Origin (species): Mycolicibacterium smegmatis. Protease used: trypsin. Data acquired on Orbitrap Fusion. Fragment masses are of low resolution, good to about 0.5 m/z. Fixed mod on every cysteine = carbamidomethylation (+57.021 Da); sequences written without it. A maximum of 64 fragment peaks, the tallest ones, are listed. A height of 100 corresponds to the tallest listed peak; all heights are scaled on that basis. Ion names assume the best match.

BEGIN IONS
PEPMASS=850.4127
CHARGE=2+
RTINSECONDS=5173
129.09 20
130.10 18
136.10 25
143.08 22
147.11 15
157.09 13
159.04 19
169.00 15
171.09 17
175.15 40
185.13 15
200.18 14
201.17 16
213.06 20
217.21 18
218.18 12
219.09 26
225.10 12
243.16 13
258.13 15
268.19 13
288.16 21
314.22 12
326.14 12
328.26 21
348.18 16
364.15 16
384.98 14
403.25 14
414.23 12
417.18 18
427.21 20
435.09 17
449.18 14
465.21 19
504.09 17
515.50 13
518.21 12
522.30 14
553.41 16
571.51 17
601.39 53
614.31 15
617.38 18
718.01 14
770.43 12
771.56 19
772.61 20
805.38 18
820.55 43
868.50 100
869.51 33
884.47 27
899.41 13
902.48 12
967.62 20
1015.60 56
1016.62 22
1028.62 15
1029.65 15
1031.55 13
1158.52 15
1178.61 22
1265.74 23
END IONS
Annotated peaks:
y8	868.50
y9	1015.60
y5	601.39
y1	175.15
y8 iso1	869.51
immonium Y	136.10
y11	1265.74
y10	1178.61
y9 iso1	1016.62
y7	771.56
b2	217.21
b4-H2O	417.18
b4	435.09
b3	364.15
b5	522.30
y1-H2O	157.09
Candidates, best first:
- SEM(ox)ASYFPAVPMVVR, very strong
Mods: oxidation on M3
Molecular formula: C76H118N18O22S2
Calculated monoisotopic mass: 1698.8109 Da
Precursor mass error: -0.1 ppm
Share of listed intensity explained: 38%
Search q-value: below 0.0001
Observed mass: 1698.811 Da